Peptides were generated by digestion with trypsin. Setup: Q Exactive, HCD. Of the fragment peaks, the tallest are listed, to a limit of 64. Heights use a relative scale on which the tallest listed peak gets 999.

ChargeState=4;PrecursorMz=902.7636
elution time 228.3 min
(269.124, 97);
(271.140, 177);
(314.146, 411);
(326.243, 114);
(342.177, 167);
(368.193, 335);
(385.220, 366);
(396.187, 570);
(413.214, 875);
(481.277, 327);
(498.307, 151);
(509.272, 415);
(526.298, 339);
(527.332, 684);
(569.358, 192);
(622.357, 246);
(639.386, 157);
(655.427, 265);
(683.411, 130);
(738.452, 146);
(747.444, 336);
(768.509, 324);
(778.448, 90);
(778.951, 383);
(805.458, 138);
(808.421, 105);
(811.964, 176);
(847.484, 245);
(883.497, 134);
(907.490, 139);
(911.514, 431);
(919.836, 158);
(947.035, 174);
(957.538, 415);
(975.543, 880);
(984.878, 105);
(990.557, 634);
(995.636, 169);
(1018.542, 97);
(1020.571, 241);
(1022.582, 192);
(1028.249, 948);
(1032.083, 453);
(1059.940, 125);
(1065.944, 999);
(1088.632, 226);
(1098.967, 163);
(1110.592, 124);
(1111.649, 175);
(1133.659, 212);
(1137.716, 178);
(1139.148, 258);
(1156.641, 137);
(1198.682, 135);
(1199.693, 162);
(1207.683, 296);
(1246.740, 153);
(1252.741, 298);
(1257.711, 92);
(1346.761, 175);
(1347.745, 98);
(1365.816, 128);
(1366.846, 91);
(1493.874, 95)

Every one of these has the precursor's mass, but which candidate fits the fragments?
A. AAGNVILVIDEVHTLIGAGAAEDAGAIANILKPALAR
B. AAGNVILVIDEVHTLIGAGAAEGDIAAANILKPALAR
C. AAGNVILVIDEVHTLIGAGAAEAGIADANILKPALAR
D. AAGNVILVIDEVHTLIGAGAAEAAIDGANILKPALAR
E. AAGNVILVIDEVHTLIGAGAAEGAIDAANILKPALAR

E, sequence AAGNVILVIDEVHTLIGAGAAEGAIDAANILKPALAR. Matched b and y ions by option: 27 for A, 29 for B, 30 for C, 27 for D and 32 for E.

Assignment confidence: confident
Ion assignments:
527.332,y5
655.427,y6
768.509,y7
995.636,y9
1137.716,y11
569.358,y11²⁺
1252.741,y12
1365.816,y13
683.411,y13²⁺
1493.874,y15
747.444,y15²⁺
811.964,y16²⁺
847.484,y17²⁺
911.514,y19²⁺
947.035,y20²⁺
975.543,y21²⁺
1032.083,y22²⁺
1088.632,y23²⁺
1139.148,y24²⁺
1207.683,y25²⁺
805.458,y25³⁺
919.836,y28³⁺
957.538,y29³⁺
990.557,y30³⁺
1028.249,y31³⁺
1065.944,y32³⁺
1098.967,y33³⁺
314.146,b4
413.214,b5
526.298,b6
639.386,b7
738.452,b8
1198.682,y25-H2O²⁺
396.187,b5-NH3
509.272,b6-NH3
622.357,b7-NH3
385.220,a5
498.307,a6
271.140,internal GNV
326.243,internal VIL
342.177,internal AGNV